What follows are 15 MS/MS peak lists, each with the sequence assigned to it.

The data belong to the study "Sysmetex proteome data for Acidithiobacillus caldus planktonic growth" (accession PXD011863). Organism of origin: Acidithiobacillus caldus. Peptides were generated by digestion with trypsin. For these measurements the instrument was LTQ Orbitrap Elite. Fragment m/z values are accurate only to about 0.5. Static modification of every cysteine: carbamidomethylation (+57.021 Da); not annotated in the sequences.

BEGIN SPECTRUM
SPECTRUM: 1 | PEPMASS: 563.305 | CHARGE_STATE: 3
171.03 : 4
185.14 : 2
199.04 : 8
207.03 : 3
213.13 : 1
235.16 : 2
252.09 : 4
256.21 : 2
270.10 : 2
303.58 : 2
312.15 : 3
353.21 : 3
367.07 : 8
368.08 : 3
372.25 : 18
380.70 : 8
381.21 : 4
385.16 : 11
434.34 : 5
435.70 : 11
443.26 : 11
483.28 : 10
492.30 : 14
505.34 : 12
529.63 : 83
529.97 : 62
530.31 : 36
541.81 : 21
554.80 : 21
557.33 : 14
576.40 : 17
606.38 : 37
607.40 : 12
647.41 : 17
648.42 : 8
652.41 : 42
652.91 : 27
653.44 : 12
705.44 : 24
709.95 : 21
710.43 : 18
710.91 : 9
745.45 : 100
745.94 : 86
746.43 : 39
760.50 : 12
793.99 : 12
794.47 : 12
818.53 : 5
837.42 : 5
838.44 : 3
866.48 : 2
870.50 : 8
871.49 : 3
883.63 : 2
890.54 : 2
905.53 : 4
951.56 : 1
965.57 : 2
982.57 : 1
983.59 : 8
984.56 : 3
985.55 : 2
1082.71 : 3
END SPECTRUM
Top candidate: TPADERISLVYAPGAK (prob. 0.99)
Cleavages seen: 10 of 15; Protein: Phosphate-binding protein PstS (BAE27_10160, A0A1E7YL86); Residues: 279-294; Taxon: Acidithiobacillus caldus
Interpreted peaks:
mz,ion
372.25,y4
443.26,y5 +A
606.38,y6 +Y
705.44,y7 +V
353.21,y7^2+
818.53,y8 +L
905.53,y9 +S
652.41,y12^2+ +ERI
709.95,y13^2+ +D
745.45,y14^2+ +A
793.99,y15^2+ +P
529.63,y15^3+
199.04,b2 +TP
270.10,b3 +A
385.16,b4 +D
870.50,b8
435.70,b8^2+
983.59,b9 +L
492.30,b9^2+
1082.71,b10 +V
541.81,b10^2+
252.09,b3-H2O
367.07,b4-H2O
483.28,b9-H2O^2+
171.03,a2
557.33,prec-H2O^3+
607.40,y6 isotope
871.49,b8 isotope
984.56,b9 isotope

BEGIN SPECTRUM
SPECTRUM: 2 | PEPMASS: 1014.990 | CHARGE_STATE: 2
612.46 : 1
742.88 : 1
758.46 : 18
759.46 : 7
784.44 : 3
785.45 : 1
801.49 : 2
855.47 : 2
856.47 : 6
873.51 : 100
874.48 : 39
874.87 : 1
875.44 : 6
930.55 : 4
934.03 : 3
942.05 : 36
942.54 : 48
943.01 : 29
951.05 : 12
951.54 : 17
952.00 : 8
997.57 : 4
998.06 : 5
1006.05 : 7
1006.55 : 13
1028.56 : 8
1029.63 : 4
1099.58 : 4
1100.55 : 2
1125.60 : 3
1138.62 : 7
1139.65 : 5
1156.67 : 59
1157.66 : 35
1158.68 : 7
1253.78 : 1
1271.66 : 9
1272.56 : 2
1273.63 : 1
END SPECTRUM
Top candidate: ALSTRNDDPEAASRPWDK (prob. 0.90)
Cleavages seen: 4 of 17; Protein: 3-oxoacyl-[acyl-carrier-protein] synthase 2 (BAE27_00515, A0A1E7YRC1); Residues: 207-224; Taxon: Acidithiobacillus caldus
Interpreted peaks:
mz,ion
930.55,y8
1156.67,y10 +PE
1271.66,y11 +D
758.46,b7
873.51,b8 +D
1099.58,b10 +PE
942.05,b17^2+
1138.62,y10-H2O
855.47,b8-H2O
856.47,b8-NH3
1006.05,prec-H2O^2+
759.46,b7 isotope
874.48,b8 isotope
1100.55,b10 isotope
1157.66,y10 isotope
1272.56,y11 isotope

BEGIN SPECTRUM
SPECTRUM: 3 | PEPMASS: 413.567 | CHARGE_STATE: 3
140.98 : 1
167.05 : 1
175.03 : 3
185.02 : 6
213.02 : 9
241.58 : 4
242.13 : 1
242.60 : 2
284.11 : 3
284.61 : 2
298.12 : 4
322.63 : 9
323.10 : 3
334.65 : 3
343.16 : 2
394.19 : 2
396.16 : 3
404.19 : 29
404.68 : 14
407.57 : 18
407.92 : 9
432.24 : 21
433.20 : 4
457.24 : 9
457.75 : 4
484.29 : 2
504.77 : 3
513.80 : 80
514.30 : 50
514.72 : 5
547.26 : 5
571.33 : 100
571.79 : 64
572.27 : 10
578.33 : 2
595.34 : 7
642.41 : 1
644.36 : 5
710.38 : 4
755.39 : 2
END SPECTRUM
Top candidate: PDIRLPDGTVR (prob. 0.99)
Cleavages seen: 8 of 10
Interpreted peaks:
mz,ion
175.03,y1 +R
432.24,y4 +GTV
547.26,y5 +D
644.36,y6 +P
322.63,y6^2+
457.24,y8^2+ +RL
513.80,y9^2+ +I
571.33,y10^2+ +D
213.02,b2 +PD
241.58,b4^2+ +IR
595.34,b5 +L
404.19,b7^2+ +PD
504.77,y9-H2O^2+
578.33,b5-NH3
185.02,a2
407.57,prec-H2O^3+
433.20,y4 isotope

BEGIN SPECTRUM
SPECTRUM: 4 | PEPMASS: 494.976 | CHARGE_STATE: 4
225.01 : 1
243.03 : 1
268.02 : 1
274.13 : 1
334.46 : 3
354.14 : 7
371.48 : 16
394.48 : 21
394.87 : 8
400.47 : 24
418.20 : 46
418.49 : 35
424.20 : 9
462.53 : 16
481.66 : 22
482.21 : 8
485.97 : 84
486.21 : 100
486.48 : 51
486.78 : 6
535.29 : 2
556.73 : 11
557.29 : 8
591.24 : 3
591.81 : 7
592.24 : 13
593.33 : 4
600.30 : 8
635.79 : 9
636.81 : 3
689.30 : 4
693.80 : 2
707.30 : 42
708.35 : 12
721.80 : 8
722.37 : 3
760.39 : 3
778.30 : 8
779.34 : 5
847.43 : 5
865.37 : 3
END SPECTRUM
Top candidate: ARENRDNQQSADGMQEK (prob. 0.90)
Cleavages seen: 5 of 16; Protein: Small ribosomal subunit protein uS5 (rpsE, A0A1E7YTW7); Residues: 2-18; Taxon: Acidithiobacillus caldus
Interpreted peaks:
mz,ion
535.29,y4
592.24,y5 +G
707.30,y6 +D
354.14,y6^2+
778.30,y7 +A
865.37,y8 +S
556.73,b9^2+
600.30,b10^2+ +S
400.47,b10^3+
635.79,b11^2+ +A
462.53,b12^3+ +D
721.80,b13^2+ +G
481.66,b13^3+
689.30,y6-H2O
760.39,y7-H2O
591.24,b10-H2O^2+
371.48,b6^2+ or b9^3+
424.20,y8-H2O^2+ or b11^3+
593.33,y5 isotope
708.35,y6 isotope
779.34,y7 isotope

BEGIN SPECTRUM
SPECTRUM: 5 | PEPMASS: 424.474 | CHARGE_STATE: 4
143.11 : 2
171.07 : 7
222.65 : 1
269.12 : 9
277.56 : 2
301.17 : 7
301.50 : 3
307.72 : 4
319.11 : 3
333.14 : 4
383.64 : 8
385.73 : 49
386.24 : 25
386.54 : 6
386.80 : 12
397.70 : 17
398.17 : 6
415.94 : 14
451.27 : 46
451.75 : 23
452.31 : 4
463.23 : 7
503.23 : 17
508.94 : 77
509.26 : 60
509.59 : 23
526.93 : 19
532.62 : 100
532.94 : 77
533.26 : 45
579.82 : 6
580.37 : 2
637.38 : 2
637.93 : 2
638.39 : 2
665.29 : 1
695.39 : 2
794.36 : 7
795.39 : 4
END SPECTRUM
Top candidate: VANHDQEMGVAIVRR (prob. 0.99)
Cleavages seen: 6 of 14; Protein: Chaperonin GroEL (groEL, A0A1E7YW66); Residues: 431-445; Taxon: Acidithiobacillus caldus
Interpreted peaks:
mz,ion
307.72,y5^2+
385.73,y7^2+ +GV
451.27,y8^2+ +M
301.50,y8^3+
579.82,y10^2+ +QE
508.94,y13^3+ +NHD
171.07,b2 +VA
269.12,b5^2+ +NHD
665.29,b6 +Q
333.14,b6^2+
794.36,b7 +E
397.70,b7^2+
463.23,b8^2+ +M
526.93,y14-H2O^3+ or y14-NH3^3+
532.62,y14^3+ or b10-H2O^2+
795.39,b7 isotope

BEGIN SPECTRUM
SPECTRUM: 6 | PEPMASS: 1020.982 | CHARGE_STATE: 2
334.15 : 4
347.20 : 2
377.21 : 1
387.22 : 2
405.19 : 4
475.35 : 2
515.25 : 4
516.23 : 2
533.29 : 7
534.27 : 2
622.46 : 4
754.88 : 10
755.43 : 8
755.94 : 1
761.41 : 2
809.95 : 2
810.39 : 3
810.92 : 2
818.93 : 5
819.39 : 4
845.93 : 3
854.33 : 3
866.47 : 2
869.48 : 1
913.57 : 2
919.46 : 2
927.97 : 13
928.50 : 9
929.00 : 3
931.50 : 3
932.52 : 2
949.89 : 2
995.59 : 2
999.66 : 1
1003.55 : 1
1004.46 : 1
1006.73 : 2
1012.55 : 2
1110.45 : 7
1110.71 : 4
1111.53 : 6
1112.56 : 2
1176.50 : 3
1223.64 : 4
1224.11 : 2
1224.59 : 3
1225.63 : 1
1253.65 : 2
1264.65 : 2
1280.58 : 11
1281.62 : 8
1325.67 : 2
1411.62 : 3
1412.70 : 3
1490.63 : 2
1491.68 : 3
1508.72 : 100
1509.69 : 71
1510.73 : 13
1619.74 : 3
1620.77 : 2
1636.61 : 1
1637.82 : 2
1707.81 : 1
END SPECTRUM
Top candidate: SVFAQPMGLDEEDFGGTLK (prob. 0.99)
Cleavages seen: 11 of 18; Protein: Transcriptional regulator (BAE27_15010, A0A1E7YIX6); Residues: 389-407; Taxon: Acidithiobacillus caldus
Interpreted peaks:
mz,ion
475.35,y5
622.46,y6 +F
866.47,y8 +ED
1110.45,y10 +DE
1223.64,y11 +L
1280.58,y12 +G
1411.62,y13 +M
1508.72,y14 +P
754.88,y14^2+
818.93,y15^2+ +Q
854.33,y16^2+ +A
927.97,y17^2+ +F
334.15,b3 +SVF
405.19,b4 +A
533.29,b5 +Q
761.41,b7 +PM
931.50,b9 +GL
1491.68,y14-NH3
1619.74,y15-NH3
809.95,y15-H2O^2+
387.22,b4-H2O
515.25,b5-H2O
913.57,b9-H2O
534.27,b5 isotope
932.52,b9 isotope
1281.62,y12 isotope
1412.70,y13 isotope
1509.69,y14 isotope
1620.77,y15-NH3 isotope

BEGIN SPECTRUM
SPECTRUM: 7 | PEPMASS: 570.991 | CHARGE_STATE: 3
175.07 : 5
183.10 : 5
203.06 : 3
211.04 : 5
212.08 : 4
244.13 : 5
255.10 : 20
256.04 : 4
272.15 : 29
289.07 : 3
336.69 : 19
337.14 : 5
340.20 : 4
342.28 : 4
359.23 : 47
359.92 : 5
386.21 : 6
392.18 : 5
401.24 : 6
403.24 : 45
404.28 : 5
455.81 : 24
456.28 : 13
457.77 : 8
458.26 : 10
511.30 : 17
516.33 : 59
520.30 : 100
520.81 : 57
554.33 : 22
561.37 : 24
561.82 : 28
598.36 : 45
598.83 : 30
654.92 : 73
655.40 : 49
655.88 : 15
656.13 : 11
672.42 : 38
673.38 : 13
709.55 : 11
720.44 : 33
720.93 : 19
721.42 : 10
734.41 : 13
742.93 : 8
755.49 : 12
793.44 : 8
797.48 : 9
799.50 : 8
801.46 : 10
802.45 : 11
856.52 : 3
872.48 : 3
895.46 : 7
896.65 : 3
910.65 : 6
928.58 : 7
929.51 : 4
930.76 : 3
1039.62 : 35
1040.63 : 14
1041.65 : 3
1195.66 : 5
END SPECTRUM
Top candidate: TTVRPIEIEVGIMPR (prob. 0.99)
Cleavages seen: 8 of 14; Protein: Polyribonucleotide nucleotidyltransferase (pnp, A0A1E7YJN9); Residues: 320-334; Taxon: Acidithiobacillus caldus
Interpreted peaks:
mz,ion
272.15,y2 +PR
403.24,y3 +M
516.33,y4 +I
672.42,y6 +VG
336.69,y6^2+
801.46,y7 +E
401.24,y7^2+
457.77,y8^2+ +I
203.06,b2 +TT
458.26,b4 +VR
797.48,b7 +PIE
910.65,b8 +I
455.81,b8^2+
1039.62,b9 +E
520.30,b9^2+
1195.66,b11 +VG
598.36,b11^2+
654.92,b12^2+ +I
720.44,b13^2+ +M
255.10,y2-NH3
386.21,y3-NH3
511.30,b9-H2O^2+
404.28,y3 isotope
673.38,y6 isotope
1040.63,b9 isotope

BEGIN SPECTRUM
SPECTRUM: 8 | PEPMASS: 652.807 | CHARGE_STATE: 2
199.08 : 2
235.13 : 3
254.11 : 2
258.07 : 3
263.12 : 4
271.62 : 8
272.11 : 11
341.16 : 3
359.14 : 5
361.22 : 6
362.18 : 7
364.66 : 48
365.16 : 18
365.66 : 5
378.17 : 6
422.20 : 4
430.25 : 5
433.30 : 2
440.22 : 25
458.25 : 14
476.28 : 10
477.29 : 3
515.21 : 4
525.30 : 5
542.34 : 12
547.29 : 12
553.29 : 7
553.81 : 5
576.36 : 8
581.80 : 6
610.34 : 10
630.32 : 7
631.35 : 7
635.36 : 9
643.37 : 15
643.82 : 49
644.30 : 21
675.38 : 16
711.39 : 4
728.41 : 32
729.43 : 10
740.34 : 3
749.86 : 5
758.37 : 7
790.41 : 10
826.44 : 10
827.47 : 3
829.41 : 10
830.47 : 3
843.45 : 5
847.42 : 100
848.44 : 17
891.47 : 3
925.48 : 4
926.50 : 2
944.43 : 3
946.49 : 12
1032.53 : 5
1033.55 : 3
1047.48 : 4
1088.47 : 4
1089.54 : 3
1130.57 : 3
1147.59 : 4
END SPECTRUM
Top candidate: AADTVGDGAADSVR (prob. 0.99)
Cleavages seen: 10 of 13; Protein: Carboxysome shell protein (BAE27_10680, A0A1E7YL28); Residues: 64-77; Taxon: Acidithiobacillus caldus
Interpreted peaks:
mz,ion
361.22,y3 +SVR
476.28,y4 +D
547.29,y5 +A
675.38,y7 +GA
790.41,y8 +D
847.42,y9 +G
946.49,y10 +V
1047.48,y11 +T
581.80,y12^2+ +D
258.07,b3 +AAD
359.14,b4 +T
458.25,b5 +V
515.21,b6 +G
630.32,b7 +D
758.37,b9 +GA
829.41,b10 +A
944.43,b11 +D
1130.57,b13 +SV
341.16,b4-H2O
440.22,b5-H2O
740.34,b9-H2O
430.25,a5
643.82,prec-H2O^2+
477.29,y4 isotope
848.44,y9 isotope

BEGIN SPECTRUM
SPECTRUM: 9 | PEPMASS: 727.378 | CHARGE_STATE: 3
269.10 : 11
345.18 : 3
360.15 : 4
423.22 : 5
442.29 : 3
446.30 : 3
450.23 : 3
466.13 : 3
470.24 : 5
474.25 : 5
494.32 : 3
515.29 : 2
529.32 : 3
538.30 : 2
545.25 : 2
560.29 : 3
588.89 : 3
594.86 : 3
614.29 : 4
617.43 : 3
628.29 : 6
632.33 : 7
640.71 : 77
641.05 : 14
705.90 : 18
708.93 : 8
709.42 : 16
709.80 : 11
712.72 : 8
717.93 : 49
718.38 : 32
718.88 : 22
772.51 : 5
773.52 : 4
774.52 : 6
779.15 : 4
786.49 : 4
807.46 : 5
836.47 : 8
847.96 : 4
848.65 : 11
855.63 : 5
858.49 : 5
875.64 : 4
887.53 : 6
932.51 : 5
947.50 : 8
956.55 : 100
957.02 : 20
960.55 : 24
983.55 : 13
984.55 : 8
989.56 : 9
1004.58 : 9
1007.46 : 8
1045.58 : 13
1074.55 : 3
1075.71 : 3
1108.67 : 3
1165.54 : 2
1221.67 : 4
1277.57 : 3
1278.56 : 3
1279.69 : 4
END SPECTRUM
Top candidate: HMPVGLGEPVFDRLEADVAK (prob. 0.90)
Cleavages seen: 6 of 19; Protein: Chorismate synthase (aroC, A0A1E7Z0K5); Residues: 213-232; Taxon: Acidithiobacillus caldus
Interpreted peaks:
mz,ion
632.33,y6
858.49,y16^2+
956.55,y18^2+ +PV
269.10,b2 +HM
1279.69,b12
640.71,b12^2+
717.93,b13^2+ +R
932.51,b17^2+
614.29,y6-H2O
947.50,y18-H2O^2+
709.42,b13-H2O^2+

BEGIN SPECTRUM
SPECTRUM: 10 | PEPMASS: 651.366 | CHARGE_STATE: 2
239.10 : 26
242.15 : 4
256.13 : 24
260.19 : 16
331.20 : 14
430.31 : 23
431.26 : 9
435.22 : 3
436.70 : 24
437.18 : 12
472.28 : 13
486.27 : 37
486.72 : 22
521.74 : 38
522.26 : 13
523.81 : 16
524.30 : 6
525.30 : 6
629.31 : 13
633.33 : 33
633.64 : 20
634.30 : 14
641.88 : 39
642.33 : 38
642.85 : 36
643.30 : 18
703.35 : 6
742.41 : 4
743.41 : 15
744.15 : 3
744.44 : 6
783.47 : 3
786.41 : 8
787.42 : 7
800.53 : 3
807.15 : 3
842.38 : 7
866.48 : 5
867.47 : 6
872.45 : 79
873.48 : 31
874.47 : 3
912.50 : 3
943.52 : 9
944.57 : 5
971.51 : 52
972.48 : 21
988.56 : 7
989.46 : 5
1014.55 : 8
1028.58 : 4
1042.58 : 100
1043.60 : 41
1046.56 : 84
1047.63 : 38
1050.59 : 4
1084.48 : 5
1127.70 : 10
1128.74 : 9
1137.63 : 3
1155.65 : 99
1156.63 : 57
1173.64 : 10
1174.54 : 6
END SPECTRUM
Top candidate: VRPTASMEVALK (prob. 0.99)
Cleavages seen: 7 of 11; Protein: Glycine cleavage system protein H (BAE27_03040, A0A1E7YPW9); Residues: 109-120; Taxon: Acidithiobacillus caldus
Interpreted peaks:
mz,ion
260.19,y2 +LK
331.20,y3 +A
430.31,y4 +V
1046.56,y10
523.81,y10^2+
256.13,b2 +VR
525.30,b5 +PTA
743.41,b7 +SM
872.45,b8 +E
436.70,b8^2+
971.51,b9 +V
486.27,b9^2+
1042.58,b10 +A
521.74,b10^2+
1155.65,b11 +L
242.15,y2-H2O
1028.58,y10-H2O
239.10,b2-NH3
437.18,b4-NH3
1137.63,b11-H2O
943.52,a9
1014.55,a10
641.88,prec-H2O^2+
431.26,y4 isotope
873.48,b8 isotope
972.48,b9 isotope
1043.60,b10 isotope
1047.63,y10 isotope
1156.63,b11 isotope

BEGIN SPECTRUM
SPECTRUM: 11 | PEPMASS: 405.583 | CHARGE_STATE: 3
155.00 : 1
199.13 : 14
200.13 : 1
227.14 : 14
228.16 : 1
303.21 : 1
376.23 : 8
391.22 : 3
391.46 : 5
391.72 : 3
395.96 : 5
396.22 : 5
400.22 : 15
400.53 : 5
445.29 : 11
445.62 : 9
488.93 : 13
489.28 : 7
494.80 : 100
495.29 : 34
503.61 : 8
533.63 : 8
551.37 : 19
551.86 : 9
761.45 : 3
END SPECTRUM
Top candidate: LLVKGEDTLVK (prob. 0.90)
Cleavages seen: 4 of 10
Interpreted peaks:
mz,ion
761.45,y7
445.29,y8^2+ +K
494.80,y9^2+ +V
551.37,y10^2+ +L
227.14,b2 +LL
199.13,a2

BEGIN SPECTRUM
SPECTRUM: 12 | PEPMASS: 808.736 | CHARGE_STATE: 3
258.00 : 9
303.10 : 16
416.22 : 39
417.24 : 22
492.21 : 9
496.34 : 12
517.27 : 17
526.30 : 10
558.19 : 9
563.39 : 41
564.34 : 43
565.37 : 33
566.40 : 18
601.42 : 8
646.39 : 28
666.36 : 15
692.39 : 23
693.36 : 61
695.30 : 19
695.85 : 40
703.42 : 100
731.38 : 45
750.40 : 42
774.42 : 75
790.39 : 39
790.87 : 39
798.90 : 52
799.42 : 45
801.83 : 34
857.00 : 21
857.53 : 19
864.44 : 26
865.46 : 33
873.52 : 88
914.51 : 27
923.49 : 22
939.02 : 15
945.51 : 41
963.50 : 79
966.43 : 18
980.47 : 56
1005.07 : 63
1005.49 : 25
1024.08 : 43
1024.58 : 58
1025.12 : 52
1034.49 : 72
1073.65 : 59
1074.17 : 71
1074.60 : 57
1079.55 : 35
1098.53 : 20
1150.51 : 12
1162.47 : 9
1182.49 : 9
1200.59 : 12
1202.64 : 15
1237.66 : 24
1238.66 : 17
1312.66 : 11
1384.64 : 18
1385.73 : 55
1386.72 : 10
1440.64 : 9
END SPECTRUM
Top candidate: TFVTGTDAGIAPSLLGDYQTPDGK (prob. 0.90)
Cleavages seen: 8 of 23; Protein: Formate dehydrogenase (BAE30_07345, A0A1E7YWK7); Residues: 292-315; Taxon: Acidithiobacillus caldus
Interpreted peaks:
mz,ion
416.22,y4
517.27,y5 +T
923.49,y8 +DYQ
980.47,y9 +G
695.85,y13^2+
731.38,y14^2+ +A
1162.47,y23^2+
963.50,b10
1034.49,b11 +A
666.36,b14^2+ +PSL
1005.07,b20^2+
1200.59,b13-H2O
945.51,b19-H2O^2+ or b10-H2O

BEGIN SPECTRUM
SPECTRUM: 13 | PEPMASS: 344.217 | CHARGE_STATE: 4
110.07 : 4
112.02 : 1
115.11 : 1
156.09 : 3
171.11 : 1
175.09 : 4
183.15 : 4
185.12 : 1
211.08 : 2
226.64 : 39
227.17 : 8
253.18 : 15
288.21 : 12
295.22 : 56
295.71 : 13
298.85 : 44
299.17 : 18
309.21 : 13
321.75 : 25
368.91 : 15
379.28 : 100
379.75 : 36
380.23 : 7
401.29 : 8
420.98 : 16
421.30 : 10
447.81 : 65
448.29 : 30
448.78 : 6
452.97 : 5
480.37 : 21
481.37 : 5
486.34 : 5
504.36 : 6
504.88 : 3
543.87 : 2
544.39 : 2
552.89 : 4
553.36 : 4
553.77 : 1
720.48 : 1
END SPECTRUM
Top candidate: LRPLHDRVVIR (prob. 0.99)
Cleavages seen: 9 of 10; Protein: Co-chaperonin GroES (groES, A0A1E7YR33); Residues: 3-13; Taxon: Acidithiobacillus caldus
Interpreted peaks:
mz,ion
175.09,y1 +R
288.21,y2 +I
486.34,y4 +VV
321.75,y5^2+ +R
379.28,y6^2+ +D
447.81,y7^2+ +H
298.85,y7^3+
504.36,y8^2+ +L
552.89,y9^2+ +P
368.91,y9^3+
420.98,y10^3+ +R
480.37,b4
309.21,b5^2+ +H
253.18,b2-NH3 or y6^3+
110.07,imm(H)
481.37,b4 isotope

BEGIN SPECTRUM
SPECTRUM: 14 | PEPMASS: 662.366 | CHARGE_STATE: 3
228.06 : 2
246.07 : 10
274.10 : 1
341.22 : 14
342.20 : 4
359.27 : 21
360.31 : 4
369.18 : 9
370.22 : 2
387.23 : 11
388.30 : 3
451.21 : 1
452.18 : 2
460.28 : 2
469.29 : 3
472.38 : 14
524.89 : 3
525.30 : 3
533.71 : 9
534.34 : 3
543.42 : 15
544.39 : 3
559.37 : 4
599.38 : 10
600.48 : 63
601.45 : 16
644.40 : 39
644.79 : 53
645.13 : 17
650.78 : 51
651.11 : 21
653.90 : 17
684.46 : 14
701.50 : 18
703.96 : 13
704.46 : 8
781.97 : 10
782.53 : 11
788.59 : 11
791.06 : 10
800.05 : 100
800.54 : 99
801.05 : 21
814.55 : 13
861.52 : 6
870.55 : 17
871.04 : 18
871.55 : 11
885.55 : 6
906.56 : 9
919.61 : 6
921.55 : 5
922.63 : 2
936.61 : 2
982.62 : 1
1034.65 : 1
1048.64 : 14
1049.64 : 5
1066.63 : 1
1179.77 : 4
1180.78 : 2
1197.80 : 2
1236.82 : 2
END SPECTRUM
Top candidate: ESGIPVRVVEMSTGALLAR (prob. 0.99)
Cleavages seen: 10 of 18; Protein: Fe(III) ABC transporter, periplasmic-binding protein AfuA (B7SUZ8); Residues: 47-65; Taxon: Acidithiobacillus caldus
Interpreted peaks:
mz,ion
359.27,y3 +LAR
472.38,y4 +L
543.42,y5 +A
600.48,y6 +G
701.50,y7 +T
788.59,y8 +S
1048.64,y10 +EM
800.05,y15^2+
387.23,b4
469.29,b9^2+
1066.63,b10 +E
1197.80,b11 +M
599.38,b11^2+
870.55,b17^2+
341.22,y3-H2O
791.06,y15-H2O^2+
369.18,b4-H2O
1179.77,b11-H2O
861.52,b17-H2O^2+
246.07,y2 or a3
533.71,b10^2+ or y15^3+
684.46,y7-NH3 or b13-H2O^2+
360.31,y3 isotope
370.22,b4-H2O isotope
388.30,b4 isotope
544.39,y5 isotope
601.45,y6 isotope
1180.78,b11-H2O isotope

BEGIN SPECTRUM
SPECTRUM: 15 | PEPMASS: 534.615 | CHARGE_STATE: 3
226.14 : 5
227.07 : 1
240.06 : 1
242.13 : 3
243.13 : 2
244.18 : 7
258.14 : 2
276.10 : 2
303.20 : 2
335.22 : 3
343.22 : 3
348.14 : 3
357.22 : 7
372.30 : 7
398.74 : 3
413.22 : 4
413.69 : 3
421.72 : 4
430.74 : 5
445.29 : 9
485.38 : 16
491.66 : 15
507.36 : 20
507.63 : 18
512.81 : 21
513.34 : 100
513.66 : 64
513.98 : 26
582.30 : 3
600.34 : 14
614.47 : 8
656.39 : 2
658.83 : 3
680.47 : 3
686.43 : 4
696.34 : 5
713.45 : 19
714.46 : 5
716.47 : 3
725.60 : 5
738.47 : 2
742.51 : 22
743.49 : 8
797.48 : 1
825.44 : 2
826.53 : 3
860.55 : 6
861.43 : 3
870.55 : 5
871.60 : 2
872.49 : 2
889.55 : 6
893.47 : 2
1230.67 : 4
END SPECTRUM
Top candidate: ERGEQLM[Oxidation]QELKPK (prob. 0.99)
Cleavages seen: 10 of 12; Protein: Uncharacterized protein (BAE27_15790, A0A1E7YXA0); Residues: 101-113; Taxon: Acidithiobacillus caldus
Interpreted peaks:
mz,ion
244.18,y2 +PK
372.30,y3 +K
485.38,y4 +L
614.47,y5 +E
742.51,y6 +Q
889.55,y7 +M[Oxidation]
445.29,y7^2+
658.83,y11^2+
491.66,y12^3+ +R
343.22,b3 +ERG
600.34,b5 +EQ
713.45,b6 +L
357.22,b6^2+
860.55,b7 +M[Oxidation]
430.74,b7^2+
1230.67,b10 +QEL
226.14,y2-H2O
582.30,b5-H2O
696.34,b6-NH3
421.72,b7-H2O^2+
714.46,b6 isotope
743.49,y6 isotope
861.43,b7 isotope